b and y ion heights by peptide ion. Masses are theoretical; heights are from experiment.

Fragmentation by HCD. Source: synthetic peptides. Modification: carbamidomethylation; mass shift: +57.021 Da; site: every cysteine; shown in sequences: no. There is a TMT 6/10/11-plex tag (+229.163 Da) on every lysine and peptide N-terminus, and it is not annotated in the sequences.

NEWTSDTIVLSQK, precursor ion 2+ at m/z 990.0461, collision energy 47
344.213 84 b1
376.276 46 y1
473.256 100 b2
504.334 10 y2
591.366 17 y3
659.335 26 b3
704.450 7 y4
760.383 11 b4
962.442 34 b6
1063.489 9 b7

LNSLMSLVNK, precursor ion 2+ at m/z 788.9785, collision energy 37
343.254 74 b1
376.276 61 y1
457.297 49 b2
490.319 100 y2
544.329 68 b3
589.387 60 y3
657.413 73 b4
702.471 29 y4
788.454 94 b5
875.486 63 b6
920.544 48 y6
988.570 43 b7
1033.628 16 y7
1087.638 39 b8
1120.660 16 y8
1201.681 14 b9
1234.703 31 y9

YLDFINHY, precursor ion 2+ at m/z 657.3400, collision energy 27
182.081 1 y1
319.140 59 y2
393.234 6 b1
433.183 24 y3
506.318 5 b2
546.267 3 y4
566.803 89 b7^2
621.345 47 b3
693.336 19 y5
768.413 35 b4
808.362 1 y6
881.497 40 b5
921.446 1 y7
995.540 100 b6
1132.599 1 b7

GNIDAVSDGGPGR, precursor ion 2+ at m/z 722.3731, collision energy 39
175.119 32 y1
232.140 2 y2
287.192 18 b1
329.193 9 y3
386.215 7 y4
401.235 32 b2
408.204 2 y9^2
443.236 100 y5
514.319 10 b3
558.263 3 y6
629.346 69 b4
645.295 5 y7
700.383 30 b5
744.363 2 y8
799.451 7 b6
815.401 21 y9
886.483 2 b7
930.428 4 y10
1001.510 7 b8
1043.512 1 y11
1058.532 2 b9
1115.553 2 b10

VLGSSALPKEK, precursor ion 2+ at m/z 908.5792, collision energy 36
329.239 49 b1
376.276 28 y1
442.323 27 b2
499.344 16 b3
505.318 7 y2
536.860 4 y5^2
586.376 9 b4
673.408 15 b5
720.945 4 b10^2
744.445 54 b6
857.529 41 b7
959.629 100 y4
1072.713 17 y5
1143.750 13 y6
1230.782 11 y7
1311.840 5 b9
1317.814 7 y8
1374.836 20 y9
1440.883 5 b10
1487.920 25 y10

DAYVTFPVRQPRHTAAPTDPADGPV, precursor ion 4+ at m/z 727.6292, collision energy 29
215.139 37 y2
272.160 10 y3
345.197 1 b1
387.187 3 y4
555.277 4 y6
639.856 1 b9^2
657.025 1 b15^3
680.704 8 b16^3
746.738 5 b18^3
752.411 1 b11^2
779.414 9 b5
785.080 100 b19^3
817.431 4 b20^3
841.110 19 b21^3
879.452 30 b22^3
893.453 2 y17^2
898.459 37 b23^3
1177.116 1 b19^2

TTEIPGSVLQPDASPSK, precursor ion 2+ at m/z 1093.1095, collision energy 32
331.218 8 b1
376.276 12 y1
432.266 6 b2
560.361 43 y3
561.308 73 b3
647.393 18 y4
674.392 100 b4
718.430 37 y5
756.417 8 y13^2
771.445 2 b5
828.466 4 b6
833.457 2 y6
915.498 8 b7
930.509 67 y7
1014.567 12 b8
1058.568 8 y8
1127.651 10 b9
1171.652 8 y9
1255.710 20 b10
1414.774 2 y12
1467.789 4 b12
1511.827 20 y13
1625.858 2 b14

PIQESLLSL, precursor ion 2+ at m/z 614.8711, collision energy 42
132.102 20 y1
219.134 37 y2
327.223 1 b1
440.307 58 b2
568.366 38 b3
697.408 57 b4
784.440 100 b5
897.524 31 b6
1010.608 3 b7